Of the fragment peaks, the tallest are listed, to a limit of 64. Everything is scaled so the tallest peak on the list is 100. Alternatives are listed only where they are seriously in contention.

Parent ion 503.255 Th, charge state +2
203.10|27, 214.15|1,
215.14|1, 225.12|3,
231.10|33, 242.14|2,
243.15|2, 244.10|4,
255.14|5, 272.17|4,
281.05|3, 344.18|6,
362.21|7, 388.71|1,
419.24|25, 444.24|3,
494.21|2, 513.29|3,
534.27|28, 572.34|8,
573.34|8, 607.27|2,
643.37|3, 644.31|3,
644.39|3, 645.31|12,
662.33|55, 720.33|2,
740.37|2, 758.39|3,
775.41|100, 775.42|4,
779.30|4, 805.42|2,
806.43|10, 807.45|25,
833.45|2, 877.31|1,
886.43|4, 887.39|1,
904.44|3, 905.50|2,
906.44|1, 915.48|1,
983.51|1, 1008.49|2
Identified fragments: 272.17 -> y2+ +PR, 419.24 -> y3+ +F, 534.27 -> y4+ +D, 662.33 -> y5+ +Q, 775.41 -> y6+ +I, 904.44 -> y7+ +E, 231.10 -> b2+ +TE, 344.18 -> b3+ +I, 255.14 -> y2-NH3+, 644.31 -> y5-H2O+, 645.31 -> y5-NH3+, 758.39 -> y6-NH3+, 886.43 -> y7-H2O+, 203.10 -> a2+
Ranked matches:
1. TEIQDFPR (99%)
Elemental formula: C44H68N12O15
Monoisotopic mass: 1004.4927 Da
Bond coverage: 6 of 7
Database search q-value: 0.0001
Precursor neutral mass: 1004.495 Da
Order not fixed by the main ion series: P7-R8

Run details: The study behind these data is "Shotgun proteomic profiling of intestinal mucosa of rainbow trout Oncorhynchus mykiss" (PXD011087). The specimen is from Oncorhynchus mykiss. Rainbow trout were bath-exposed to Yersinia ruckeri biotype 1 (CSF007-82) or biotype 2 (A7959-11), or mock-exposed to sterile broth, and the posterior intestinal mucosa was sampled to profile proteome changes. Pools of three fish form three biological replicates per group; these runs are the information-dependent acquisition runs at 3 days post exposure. Recorded for this sample: material: posterior intestinal mucosa; treatment: mock exposure (sterile tryptic soya broth); time: 3 days post exposure; extract: FASP tryptic digest. Digest: trypsin. The mass spectrometer was TripleTOF 5600.